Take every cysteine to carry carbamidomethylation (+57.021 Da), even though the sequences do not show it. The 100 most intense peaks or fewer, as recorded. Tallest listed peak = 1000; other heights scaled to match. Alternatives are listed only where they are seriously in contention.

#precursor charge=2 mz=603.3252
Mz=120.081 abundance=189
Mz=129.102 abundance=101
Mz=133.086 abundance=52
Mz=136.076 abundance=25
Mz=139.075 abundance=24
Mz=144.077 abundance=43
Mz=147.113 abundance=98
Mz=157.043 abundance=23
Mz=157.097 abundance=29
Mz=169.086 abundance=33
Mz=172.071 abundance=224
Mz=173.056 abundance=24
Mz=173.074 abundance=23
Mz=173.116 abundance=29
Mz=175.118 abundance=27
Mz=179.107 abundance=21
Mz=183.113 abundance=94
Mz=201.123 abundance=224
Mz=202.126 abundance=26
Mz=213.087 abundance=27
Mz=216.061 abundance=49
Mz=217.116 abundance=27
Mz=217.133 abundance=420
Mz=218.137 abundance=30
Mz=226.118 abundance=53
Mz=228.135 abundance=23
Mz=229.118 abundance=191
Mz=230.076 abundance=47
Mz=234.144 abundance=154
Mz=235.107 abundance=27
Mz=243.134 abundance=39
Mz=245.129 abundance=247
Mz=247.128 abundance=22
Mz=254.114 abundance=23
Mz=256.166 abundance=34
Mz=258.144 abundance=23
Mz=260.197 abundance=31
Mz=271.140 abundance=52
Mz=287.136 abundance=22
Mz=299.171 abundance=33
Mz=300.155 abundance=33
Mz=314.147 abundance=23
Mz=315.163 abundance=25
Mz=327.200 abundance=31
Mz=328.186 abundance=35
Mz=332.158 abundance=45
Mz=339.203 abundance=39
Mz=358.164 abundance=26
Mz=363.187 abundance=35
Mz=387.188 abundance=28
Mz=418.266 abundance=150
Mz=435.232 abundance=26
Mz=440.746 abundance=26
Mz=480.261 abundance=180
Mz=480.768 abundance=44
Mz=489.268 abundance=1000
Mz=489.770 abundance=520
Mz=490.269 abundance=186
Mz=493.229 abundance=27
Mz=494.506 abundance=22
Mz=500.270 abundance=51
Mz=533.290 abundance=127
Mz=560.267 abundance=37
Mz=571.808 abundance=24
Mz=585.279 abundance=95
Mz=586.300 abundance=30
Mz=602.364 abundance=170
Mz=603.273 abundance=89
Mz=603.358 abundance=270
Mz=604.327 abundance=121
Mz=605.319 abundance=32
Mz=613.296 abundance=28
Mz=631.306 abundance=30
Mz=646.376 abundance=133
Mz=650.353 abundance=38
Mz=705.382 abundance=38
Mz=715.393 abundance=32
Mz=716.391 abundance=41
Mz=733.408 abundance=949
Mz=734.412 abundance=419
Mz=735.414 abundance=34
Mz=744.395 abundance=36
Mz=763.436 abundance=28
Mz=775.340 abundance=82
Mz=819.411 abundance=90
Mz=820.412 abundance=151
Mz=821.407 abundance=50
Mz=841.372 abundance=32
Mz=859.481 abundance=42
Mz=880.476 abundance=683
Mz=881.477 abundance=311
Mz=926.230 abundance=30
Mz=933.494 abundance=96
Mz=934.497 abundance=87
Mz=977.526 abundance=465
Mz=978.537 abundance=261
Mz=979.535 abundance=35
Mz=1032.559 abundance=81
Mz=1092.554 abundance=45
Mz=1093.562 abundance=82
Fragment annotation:
y(9)²⁺: 489.268
y(7): 733.408
y(8): 880.476
y(9)²⁺ M+1: 489.770
y(9): 977.526
int PF-CO: 217.133
y(7) M+1: 734.412
y(8) M+1: 881.477
y(9) M+1: 978.537
int PF: 245.129
a(2): 201.123
b(2): 229.118
imm(F): 120.081
y(9)²⁺ M+2: 490.269
y(9)-H2O²⁺: 480.261
y(2): 234.144
y(4): 418.266
y(6): 646.376
y(5): 533.290
y(1)-H2O: 129.102
y(1): 147.113
int PFS: 332.158
y(10): 1092.554
b(5): 560.267
y(9) M+2: 979.535
y(7) M+2: 735.414
int LDA: 300.155
y(7)-H2O: 715.393
int PFSLDA: 631.306
int PF-CO M+1: 218.137
int SLDA: 387.188
int FS: 235.107
int DP: 213.087
y(2)-NH3: 217.116
a(2) M+1: 202.126
y(8)²⁺: 440.746
y(5)-H2O²⁺: 258.144
int PFS-H2O: 314.147
Sequence: IDPFSLDALSK, secure
Modified residues: none | Formula: C55H88N12O18 | Backbone bonds with an ion: 9 of 10 | Organism: Homo sapiens | Measured neutral mass: 1204.636 Da

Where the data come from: Source species: Homo sapiens. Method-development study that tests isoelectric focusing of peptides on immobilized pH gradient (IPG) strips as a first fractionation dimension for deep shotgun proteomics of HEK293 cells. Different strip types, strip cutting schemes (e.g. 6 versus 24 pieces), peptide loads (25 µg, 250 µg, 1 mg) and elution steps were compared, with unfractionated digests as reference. Recorded for this sample: run type: fraction series; strain: HEK293; material: cells; fraction: 02. Fragmentation used: HCD.